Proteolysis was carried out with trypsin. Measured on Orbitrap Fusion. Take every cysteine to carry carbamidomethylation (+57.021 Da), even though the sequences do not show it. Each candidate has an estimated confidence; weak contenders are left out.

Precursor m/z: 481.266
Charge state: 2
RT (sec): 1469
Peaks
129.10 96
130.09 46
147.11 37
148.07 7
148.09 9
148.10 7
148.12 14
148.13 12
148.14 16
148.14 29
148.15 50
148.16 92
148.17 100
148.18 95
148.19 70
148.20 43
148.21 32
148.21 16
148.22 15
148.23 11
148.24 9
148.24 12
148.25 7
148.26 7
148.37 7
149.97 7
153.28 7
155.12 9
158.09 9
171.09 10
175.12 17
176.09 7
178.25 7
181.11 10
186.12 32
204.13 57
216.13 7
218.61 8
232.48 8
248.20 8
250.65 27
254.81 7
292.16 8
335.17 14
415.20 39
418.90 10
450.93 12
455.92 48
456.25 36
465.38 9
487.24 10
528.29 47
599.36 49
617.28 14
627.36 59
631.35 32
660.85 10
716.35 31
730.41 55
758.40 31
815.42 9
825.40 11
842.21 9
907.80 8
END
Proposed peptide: SGNRIVMGK
P(correct): 98%
Next best: none
Mods: none
Molecular formula: C39H72N14O12S
Calculated monoisotopic mass: 960.5175 Da
Intensity explained: 35%
Cleavages seen: 5 of 8
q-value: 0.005
From protein: Kinesin-like protein KIF1C (KIF1C, O43896)
Position in protein: 583-591
Organism: Homo sapiens
Precursor neutral mass: 960.517 Da
Peak labels:
147.11	y1
204.13	y2
335.17	y3
415.20	b4
528.29	b5
627.36	b6
758.40	b7
815.42	b8
129.10	y1-H2O
130.09	y1-NH3
186.12	y2-H2O
599.36	a6
730.41	a7